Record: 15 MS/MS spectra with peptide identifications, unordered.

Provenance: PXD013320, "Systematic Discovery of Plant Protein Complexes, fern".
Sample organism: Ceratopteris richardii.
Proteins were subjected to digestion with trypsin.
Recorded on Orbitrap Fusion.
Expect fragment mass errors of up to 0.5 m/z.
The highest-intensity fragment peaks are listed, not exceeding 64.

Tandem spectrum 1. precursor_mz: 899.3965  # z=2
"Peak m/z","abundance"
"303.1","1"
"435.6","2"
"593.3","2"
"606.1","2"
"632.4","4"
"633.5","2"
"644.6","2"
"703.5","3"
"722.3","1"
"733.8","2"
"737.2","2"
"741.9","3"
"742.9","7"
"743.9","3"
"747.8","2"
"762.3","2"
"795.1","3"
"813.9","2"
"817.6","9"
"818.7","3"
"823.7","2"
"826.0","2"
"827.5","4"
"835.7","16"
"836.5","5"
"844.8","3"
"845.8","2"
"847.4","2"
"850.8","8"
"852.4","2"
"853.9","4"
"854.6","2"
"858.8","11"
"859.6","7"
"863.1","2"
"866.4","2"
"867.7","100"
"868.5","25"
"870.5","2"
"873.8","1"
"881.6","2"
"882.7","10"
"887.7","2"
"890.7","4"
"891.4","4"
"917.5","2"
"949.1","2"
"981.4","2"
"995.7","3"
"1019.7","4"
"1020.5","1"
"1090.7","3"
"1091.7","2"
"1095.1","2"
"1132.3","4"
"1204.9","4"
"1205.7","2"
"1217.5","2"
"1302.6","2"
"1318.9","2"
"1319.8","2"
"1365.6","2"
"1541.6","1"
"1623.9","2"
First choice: M[+15.9949]NAM[+15.9949]NNASDNASELKR - good, 90%
Modifications: oxidation on M1 and oxidation on M4
Chemical formula: C68H116N24O29S2
Backbone bonds with an ion: 7 of 15
Matched peaks: y(5) 632.4; y(6) 703.5; y(7) 817.6; y(9) 1019.7; y(10) 1090.7; y(11) 1204.9; b(15) 1623.9; parent-H2O++ 890.7; y(5) isotope 633.5; y(7) isotope 818.7; y(9) isotope 1020.5; y(10) isotope 1091.7; y(11) isotope 1205.7

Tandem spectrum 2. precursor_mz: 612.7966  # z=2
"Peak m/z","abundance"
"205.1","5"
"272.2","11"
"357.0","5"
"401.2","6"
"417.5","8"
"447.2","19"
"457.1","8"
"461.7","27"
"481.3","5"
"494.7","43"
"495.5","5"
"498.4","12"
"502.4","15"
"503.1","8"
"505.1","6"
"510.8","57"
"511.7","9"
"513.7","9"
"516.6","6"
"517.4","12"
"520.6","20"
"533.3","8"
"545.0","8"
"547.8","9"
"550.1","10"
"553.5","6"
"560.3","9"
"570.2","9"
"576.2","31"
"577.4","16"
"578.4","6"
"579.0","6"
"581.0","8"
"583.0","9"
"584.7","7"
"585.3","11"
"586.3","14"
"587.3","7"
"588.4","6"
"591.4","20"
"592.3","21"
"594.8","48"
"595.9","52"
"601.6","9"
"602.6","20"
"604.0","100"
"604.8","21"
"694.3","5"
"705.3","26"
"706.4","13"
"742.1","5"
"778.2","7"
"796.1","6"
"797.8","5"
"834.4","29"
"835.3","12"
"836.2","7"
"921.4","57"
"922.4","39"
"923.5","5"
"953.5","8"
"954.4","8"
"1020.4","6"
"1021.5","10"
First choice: GFVSEEESGKR - firm, 99%
Modifications: none
Chemical formula: C51H81N15O20
Backbone bonds with an ion: 6 of 10
Matched peaks: y(4) 447.2; y(5) 576.2; y(6) 705.3; y(7) 834.4; y(8) 921.4; y(9) 1020.4; y(9)++ 510.8; b(2) 205.1; b(7) 778.2; parent-H2O++ 604.0; y(6) isotope 706.4; y(7) isotope 835.3

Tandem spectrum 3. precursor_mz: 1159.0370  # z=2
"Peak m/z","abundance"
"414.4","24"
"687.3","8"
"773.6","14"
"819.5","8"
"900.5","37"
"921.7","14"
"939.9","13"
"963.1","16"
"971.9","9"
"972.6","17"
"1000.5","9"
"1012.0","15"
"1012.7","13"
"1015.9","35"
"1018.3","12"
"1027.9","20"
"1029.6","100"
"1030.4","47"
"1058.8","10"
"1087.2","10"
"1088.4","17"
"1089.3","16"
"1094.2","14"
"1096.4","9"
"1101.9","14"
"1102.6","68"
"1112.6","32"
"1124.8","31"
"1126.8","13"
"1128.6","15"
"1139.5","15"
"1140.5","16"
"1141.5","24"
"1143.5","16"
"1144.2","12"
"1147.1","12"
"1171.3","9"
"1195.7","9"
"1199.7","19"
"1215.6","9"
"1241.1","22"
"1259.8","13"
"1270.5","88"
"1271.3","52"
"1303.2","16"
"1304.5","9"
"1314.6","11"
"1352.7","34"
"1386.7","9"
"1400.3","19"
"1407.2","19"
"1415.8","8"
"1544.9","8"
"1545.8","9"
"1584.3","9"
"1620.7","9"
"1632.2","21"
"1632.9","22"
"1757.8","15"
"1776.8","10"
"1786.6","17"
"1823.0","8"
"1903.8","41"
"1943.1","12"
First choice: [+42.0106]-ASSSPDVSEDATVEQTEQPGLK - firm, 99%
Modifications: acetylation on the N-terminus
Chemical formula: C95H153N25O42
Backbone bonds with an ion: 11 of 21
Matched peaks: y(4) 414.4; y(8) 900.5; y(9) 1029.6; y(10) 1128.6; y(13) 1415.8; y(14) 1544.9; y(18) 1943.1; y(18)++ 971.9; y(19)++ 1015.9; y(21)++ 1102.6; b(11) 1088.4; b(15) 1545.8; b(18) 1903.8; b(13)-H2O 1270.5; b(17)-H2O 1757.8; y(9) isotope 1030.4; b(13)-H2O isotope 1271.3

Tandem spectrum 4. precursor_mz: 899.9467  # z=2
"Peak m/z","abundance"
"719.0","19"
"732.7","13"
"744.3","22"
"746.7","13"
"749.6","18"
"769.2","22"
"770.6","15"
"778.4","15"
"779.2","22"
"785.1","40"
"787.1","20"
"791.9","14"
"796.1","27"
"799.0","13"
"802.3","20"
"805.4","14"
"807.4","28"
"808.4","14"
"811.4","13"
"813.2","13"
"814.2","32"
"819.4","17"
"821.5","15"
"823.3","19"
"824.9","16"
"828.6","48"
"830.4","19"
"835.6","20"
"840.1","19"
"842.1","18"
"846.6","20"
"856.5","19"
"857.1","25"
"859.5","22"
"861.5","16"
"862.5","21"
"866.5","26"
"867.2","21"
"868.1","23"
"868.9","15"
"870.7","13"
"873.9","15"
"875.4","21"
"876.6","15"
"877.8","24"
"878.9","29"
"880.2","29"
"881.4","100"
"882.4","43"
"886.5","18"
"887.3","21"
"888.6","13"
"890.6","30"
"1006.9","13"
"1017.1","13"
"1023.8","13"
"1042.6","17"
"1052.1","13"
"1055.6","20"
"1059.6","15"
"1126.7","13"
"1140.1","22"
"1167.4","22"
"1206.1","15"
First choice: NEWWQDPVQGLATVR - good, 90%
Modifications: none
Chemical formula: C81H119N23O24
Backbone bonds with an ion: 1 of 14
Matched peaks: b(6) 859.5; b(5) or y(7) 744.3; y(10) or b(8) 1055.6

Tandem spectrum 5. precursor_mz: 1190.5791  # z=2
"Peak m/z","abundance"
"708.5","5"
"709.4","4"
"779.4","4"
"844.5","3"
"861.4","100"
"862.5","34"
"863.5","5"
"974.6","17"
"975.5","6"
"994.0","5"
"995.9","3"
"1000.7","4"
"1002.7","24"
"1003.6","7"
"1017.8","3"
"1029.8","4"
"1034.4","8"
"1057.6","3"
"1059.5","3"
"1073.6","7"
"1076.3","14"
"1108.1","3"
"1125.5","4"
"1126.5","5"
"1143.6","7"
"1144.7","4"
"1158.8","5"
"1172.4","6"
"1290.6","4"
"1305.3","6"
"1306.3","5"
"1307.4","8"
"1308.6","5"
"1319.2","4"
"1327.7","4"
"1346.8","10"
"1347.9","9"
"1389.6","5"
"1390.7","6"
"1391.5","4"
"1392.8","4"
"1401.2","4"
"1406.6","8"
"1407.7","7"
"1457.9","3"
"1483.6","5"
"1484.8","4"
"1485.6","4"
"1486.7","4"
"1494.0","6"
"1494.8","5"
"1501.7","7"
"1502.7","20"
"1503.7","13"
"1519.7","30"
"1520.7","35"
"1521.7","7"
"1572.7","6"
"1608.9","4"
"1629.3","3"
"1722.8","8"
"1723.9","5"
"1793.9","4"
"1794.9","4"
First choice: NDFPLANDFGSEVIPGATSLGMK - good, 90%
Modifications: none
Chemical formula: C105H162N26O35S
Backbone bonds with an ion: 8 of 22
Matched peaks: y(9) 861.4; y(10) 974.6; y(14) 1346.8; y(16) 1608.9; y(17) 1722.8; y(18) 1793.9; y(20)++ 1002.7; y(21)++ 1076.3; b(9) 1034.4; b(13) 1406.6; b(14) 1519.7; y(9)-NH3 844.5; b(12)-NH3 1290.6; b(13)-NH3 1389.6; b(14)-H2O 1501.7; b(14)-NH3 1502.7; y(9) isotope 862.5; y(10) isotope 975.5; y(14) isotope 1347.9; b(13) isotope 1407.7; b(14)-NH3 isotope 1503.7; b(14) isotope 1520.7; y(17) isotope 1723.9; y(18) isotope 1794.9

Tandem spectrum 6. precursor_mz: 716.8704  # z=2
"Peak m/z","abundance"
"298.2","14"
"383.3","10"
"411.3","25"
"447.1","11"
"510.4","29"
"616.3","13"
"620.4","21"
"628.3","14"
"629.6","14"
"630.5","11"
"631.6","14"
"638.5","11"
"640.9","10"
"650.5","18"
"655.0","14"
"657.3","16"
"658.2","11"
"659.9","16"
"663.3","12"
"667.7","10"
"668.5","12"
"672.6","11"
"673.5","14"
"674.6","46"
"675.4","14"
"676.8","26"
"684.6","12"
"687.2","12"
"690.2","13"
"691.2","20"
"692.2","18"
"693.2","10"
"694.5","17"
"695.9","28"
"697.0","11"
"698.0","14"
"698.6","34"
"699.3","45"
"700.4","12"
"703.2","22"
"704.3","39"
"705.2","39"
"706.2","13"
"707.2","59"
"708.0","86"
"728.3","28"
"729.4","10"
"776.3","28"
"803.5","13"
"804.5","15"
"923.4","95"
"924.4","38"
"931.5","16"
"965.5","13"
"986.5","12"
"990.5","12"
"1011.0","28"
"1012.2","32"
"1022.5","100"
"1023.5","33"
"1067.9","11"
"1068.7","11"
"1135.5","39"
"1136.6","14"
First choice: SPIIVFDDVDANK - firm, 99%
Modifications: none
Chemical formula: C64H101N15O22
Backbone bonds with an ion: 6 of 12
Matched peaks: y(4) 447.1; y(7) 776.3; y(8) 923.4; y(9) 1022.5; y(10) 1135.5; y(12)++ 673.5; b(3) 298.2; b(4) 411.3; b(5) 510.4; b(6) 657.3; b(9) 986.5; a(4) 383.3; parent-H2O++ 708.0; y(8) isotope 924.4; y(9) isotope 1023.5; y(10) isotope 1136.6

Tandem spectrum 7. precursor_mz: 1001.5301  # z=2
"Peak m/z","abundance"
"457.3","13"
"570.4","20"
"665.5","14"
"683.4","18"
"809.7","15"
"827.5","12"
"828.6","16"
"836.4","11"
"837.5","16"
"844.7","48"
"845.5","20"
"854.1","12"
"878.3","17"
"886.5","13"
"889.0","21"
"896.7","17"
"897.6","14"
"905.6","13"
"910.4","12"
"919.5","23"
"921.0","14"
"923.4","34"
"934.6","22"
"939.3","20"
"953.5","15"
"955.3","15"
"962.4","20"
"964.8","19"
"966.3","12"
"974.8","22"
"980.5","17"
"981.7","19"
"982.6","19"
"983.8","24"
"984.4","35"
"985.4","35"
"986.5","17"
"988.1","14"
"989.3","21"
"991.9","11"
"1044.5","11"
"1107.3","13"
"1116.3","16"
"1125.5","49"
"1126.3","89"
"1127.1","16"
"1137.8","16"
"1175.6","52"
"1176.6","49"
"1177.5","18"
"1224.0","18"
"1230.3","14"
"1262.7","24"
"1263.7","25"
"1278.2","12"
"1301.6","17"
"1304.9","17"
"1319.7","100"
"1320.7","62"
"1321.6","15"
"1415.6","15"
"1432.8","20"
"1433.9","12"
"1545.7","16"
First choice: LITELIGSPNDEDLGFLR - good, 90%
Modifications: none
Chemical formula: C89H144N22O30
Backbone bonds with an ion: 5 of 17
Matched peaks: y(10) 1175.6; y(11) 1262.7; y(12) 1319.7; y(13) 1432.8; y(14) 1545.7; b(4) 457.3; b(5) 570.4; b(6) 683.4; b(8) 827.5; b(6)-H2O 665.5; y(12) isotope 1320.7; y(13) isotope 1433.9

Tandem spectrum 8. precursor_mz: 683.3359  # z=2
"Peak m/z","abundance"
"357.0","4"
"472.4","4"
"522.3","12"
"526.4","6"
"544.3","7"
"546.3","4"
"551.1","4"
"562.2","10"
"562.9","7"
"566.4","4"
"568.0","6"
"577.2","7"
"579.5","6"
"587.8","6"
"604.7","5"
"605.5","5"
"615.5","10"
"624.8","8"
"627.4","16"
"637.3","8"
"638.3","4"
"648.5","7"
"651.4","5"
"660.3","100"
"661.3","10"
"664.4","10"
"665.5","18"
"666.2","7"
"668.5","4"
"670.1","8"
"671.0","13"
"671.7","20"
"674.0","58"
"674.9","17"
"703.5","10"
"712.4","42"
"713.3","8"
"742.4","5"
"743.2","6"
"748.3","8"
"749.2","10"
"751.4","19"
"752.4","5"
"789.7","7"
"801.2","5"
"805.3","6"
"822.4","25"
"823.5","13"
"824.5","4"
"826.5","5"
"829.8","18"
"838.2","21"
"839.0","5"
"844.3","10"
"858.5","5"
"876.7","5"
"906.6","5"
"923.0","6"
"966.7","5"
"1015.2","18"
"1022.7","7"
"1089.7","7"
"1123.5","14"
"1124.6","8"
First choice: IETSLANDPYSR - firm, 99%
Modifications: none
Chemical formula: C58H92N16O22
Backbone bonds with an ion: 5 of 11
Matched peaks: y(4) 522.3; y(5) 637.3; y(6) 751.4; y(7) 822.4; y(10) 1123.5; y(10)++ 562.2; b(5) 544.3; b(6) 615.5; b(8) 844.3; y(7)-NH3 805.3; b(5)-H2O 526.4; b(7)-NH3 712.4; b(8)-H2O 826.5; parent-H2O++ 674.0; y(5) isotope 638.3; b(7)-NH3 isotope 713.3; y(6) isotope 752.4; y(7) isotope 823.5; y(10) isotope 1124.6

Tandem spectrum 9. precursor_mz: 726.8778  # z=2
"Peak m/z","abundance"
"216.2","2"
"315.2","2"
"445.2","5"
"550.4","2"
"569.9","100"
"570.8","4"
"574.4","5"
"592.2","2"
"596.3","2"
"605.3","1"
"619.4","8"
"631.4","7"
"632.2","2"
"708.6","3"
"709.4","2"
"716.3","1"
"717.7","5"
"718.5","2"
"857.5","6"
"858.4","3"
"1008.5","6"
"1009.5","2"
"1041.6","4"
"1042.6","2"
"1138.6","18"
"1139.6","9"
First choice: TNVPPSPPAFPSNK - good, 90%
Modifications: none
Chemical formula: C66H101N17O20
Backbone bonds with an ion: 6 of 13
Matched peaks: y(4) 445.2; y(5) 592.2; y(8) 857.5; y(10) 1041.6; y(11) 1138.6; y(11)++ 569.9; y(12)++ 619.4; b(3) 315.2; b(6) 596.3; b(10) 1008.5; y(5)-H2O 574.4; y(8) isotope 858.4; b(10) isotope 1009.5; y(10) isotope 1042.6; y(11) isotope 1139.6

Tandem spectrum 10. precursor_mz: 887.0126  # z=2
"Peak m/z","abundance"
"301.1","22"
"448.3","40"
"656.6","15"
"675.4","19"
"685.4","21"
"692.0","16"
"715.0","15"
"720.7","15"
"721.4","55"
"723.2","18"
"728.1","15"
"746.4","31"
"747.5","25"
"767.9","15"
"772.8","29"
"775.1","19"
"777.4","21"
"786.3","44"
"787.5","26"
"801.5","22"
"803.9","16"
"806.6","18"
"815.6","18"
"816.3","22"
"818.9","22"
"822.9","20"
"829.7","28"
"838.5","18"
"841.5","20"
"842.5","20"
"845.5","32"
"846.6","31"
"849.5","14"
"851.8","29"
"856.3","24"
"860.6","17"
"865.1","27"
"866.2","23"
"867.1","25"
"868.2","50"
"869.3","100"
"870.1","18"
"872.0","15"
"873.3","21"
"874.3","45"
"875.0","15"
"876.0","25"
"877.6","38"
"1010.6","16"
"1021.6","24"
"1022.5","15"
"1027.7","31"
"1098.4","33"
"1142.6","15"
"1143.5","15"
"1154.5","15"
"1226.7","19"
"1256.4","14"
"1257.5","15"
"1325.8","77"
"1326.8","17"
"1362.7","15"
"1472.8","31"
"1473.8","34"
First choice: VIVVSSTELVAGAVFPGK - good, 90%
Modifications: none
Chemical formula: C82H137N19O24
Backbone bonds with an ion: 8 of 17
Matched peaks: y(3) 301.1; y(4) 448.3; y(7) 675.4; y(8) 746.4; y(9) 845.5; y(14) 1362.7; b(8) 815.6; b(10) 1027.7; b(13) 1226.7; b(14) 1325.8; b(15) 1472.8; parent-H2O++ 877.6; b(14) isotope 1326.8; b(15) isotope 1473.8

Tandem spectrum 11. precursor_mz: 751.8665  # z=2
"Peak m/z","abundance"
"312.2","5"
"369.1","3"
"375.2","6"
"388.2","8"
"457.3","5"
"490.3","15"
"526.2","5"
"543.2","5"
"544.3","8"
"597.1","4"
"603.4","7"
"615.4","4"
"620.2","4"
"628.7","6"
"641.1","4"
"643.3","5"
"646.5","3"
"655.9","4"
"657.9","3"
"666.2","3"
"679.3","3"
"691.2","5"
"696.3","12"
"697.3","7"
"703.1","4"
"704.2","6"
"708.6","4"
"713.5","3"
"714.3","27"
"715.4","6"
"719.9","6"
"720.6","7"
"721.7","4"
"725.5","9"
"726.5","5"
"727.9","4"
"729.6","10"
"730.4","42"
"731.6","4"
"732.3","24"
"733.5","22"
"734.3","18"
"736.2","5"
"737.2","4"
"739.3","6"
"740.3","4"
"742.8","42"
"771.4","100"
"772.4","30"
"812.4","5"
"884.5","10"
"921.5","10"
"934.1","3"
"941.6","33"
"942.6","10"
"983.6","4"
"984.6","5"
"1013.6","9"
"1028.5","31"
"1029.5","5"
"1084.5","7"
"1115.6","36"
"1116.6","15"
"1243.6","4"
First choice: MGAGASSGLPAIDAER - firm, 99%
Modifications: none
Chemical formula: C61H103N19O23S
Backbone bonds with an ion: 10 of 15
Matched peaks: y(3) 375.2; y(4) 490.3; y(5) 603.4; y(7) 771.4; y(8) 884.5; y(9) 941.6; y(10) 1028.5; y(11) 1115.6; y(13) 1243.6; y(14)++ 657.9; b(5) 388.2; b(9) 732.3; b(12) 1013.6; b(6)-H2O 457.3; b(7)-H2O 544.3; b(9)-H2O 714.3; parent-H2O++ 742.8; b(9)-H2O isotope 715.4; y(7) isotope 772.4; y(9) isotope 942.6; y(10) isotope 1029.5; y(11) isotope 1116.6

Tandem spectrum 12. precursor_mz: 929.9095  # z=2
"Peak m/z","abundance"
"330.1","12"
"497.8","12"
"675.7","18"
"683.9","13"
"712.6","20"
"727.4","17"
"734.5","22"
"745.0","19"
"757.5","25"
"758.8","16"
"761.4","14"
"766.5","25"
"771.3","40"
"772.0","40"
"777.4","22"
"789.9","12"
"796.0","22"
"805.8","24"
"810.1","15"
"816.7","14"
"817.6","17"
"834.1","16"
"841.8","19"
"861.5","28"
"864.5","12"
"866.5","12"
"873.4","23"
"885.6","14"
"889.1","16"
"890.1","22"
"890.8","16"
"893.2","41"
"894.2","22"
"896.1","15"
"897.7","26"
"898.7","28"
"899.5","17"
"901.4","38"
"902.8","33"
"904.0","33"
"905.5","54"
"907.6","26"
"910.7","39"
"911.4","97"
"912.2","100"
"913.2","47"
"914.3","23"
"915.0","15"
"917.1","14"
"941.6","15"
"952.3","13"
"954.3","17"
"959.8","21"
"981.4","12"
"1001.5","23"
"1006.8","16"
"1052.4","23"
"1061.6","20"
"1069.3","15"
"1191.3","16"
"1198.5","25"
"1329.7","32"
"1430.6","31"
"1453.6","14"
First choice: MPTVTMEQTQQNYC[+57.0215]K - good, 90%
Modifications: carbamidomethylation on C14
Chemical formula: C76H123N21O27S3
Backbone bonds with an ion: 7 of 14
Matched peaks: y(7) 941.6; y(8) 1069.3; y(9) 1198.5; y(10) 1329.7; y(11) 1430.6; y(14)++ 864.5; b(3) 330.1; y(8)-NH3 1052.4; b(8)-NH3 901.4; b(9)-H2O 1001.5

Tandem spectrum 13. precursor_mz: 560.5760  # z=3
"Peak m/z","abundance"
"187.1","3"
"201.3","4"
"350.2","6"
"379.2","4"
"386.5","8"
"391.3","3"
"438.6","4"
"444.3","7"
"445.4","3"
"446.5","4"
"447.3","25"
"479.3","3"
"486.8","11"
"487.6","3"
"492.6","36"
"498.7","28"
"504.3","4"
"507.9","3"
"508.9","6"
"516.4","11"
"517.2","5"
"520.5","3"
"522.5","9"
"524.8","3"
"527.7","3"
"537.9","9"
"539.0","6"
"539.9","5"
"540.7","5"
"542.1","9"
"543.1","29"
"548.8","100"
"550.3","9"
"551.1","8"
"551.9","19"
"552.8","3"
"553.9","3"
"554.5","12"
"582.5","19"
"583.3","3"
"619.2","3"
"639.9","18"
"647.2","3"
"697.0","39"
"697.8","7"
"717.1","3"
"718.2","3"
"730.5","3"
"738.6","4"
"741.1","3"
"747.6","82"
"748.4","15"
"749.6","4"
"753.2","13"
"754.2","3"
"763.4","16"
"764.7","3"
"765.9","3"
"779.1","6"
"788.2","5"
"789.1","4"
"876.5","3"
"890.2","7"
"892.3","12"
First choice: DATNDFEDVGHSSSAK - firm, 99%
Modifications: none
Chemical formula: C68H102N20O30
Backbone bonds with an ion: 8 of 15
Matched peaks: y(5) 479.3; y(9)++ 444.3; y(10)++ 508.9; y(11)++ 582.5; y(12)++ 639.9; y(13)++ 697.0; y(14)++ 747.6; y(14)+++ 498.7; y(15)+++ 522.5; b(2) 187.1; b(6)-NH3 647.2

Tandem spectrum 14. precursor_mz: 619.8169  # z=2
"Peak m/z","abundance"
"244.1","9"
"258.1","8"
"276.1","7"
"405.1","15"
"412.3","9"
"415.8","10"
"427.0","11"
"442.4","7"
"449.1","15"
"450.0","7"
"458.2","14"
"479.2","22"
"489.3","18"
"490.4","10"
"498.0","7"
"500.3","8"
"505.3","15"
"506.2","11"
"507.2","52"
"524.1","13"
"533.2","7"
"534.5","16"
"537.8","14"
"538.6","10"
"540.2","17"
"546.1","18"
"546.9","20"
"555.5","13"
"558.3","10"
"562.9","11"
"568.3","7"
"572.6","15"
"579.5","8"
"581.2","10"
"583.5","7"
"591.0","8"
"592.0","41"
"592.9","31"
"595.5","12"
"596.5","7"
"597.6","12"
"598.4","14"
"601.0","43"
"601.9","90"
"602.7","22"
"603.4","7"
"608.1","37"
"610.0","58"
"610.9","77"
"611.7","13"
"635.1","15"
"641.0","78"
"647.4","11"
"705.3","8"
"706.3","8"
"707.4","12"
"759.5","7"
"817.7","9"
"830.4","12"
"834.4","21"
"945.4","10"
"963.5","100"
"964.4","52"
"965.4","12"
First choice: FKEELSTEQK - firm, 99%
Modifications: none
Chemical formula: C54H87N13O20
Backbone bonds with an ion: 5 of 9
Matched peaks: y(4) 505.3; y(5) 592.0; y(6) 705.3; y(7) 834.4; y(8) 963.5; b(2) 276.1; b(3) 405.1; b(4) 534.5; b(5) 647.4; y(8)-H2O 945.4; b(2)-H2O or y(2)-NH3 258.1; parent-H2O++ 610.9

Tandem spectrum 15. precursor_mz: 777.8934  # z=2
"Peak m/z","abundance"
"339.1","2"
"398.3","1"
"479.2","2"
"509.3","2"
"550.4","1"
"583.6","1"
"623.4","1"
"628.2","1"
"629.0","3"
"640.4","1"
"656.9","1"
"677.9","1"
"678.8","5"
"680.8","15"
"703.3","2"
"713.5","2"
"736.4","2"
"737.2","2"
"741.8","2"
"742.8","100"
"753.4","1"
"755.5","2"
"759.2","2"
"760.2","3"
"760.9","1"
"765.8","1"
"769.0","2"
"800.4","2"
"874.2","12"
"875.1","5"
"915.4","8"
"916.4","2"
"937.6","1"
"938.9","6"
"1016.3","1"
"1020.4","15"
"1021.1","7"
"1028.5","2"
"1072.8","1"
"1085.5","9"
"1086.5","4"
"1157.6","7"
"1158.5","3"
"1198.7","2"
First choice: ELNLGIDSYEVFR - good, 90%
Modifications: none
Chemical formula: C70H107N17O23
Backbone bonds with an ion: 4 of 12
Matched peaks: y(7) 915.4; y(8) 1028.5; y(9) 1085.5; y(10) 1198.7; b(6) 640.4; parent-H2O++ 769.0; y(7) isotope 916.4; y(9) isotope 1086.5